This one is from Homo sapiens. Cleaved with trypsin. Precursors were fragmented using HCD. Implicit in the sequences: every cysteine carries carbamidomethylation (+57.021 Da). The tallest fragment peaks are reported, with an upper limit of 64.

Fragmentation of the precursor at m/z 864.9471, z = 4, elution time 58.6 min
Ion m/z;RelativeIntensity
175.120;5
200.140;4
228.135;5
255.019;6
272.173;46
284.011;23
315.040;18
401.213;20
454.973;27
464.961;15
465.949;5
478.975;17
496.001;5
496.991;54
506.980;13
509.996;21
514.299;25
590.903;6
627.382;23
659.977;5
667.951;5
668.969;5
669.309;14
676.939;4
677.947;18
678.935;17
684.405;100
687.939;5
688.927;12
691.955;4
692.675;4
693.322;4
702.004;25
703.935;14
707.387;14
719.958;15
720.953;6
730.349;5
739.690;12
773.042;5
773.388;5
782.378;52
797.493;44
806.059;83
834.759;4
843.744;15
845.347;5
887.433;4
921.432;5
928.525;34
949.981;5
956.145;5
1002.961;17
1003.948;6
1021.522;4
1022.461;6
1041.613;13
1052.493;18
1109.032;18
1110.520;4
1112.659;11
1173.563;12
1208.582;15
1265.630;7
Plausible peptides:
1. NIIHSAAPM[+15.9949]GDEMAHHLYVLQALMLGLLEPR, probability 0.50
2. NIIHSAAPMGDEM[+15.9949]AHHLYVLQALMLGLLEPR, probability 0.50
Localization is not certain.
From protein: Engulfment and cell motility protein 3 (ELMO3, Q96BJ8); Species: Homo sapiens; Neutral mass: 3455.759 Da
Labelled peaks (top candidate): 175.120 (y1), 200.140 (a2), 228.135 (b2), 272.173 (y2), 401.213 (y3), 514.299 (y4), 627.382 (y5), 668.969 (b18+++), 684.405 (y6), 702.004 (b19+++), 707.387 (b7), 739.690 (b20+++), 782.378 (b21+++), 797.493 (y7), 806.059 (b22+++), 843.744 (b23+++), 887.433 (b24+++), 921.432 (b17++), 928.525 (y8), 1002.961 (b18++), 1041.613 (y9), 1052.493 (b19++), 1109.032 (b20++), 1112.659 (y10), 1208.582 (b22++)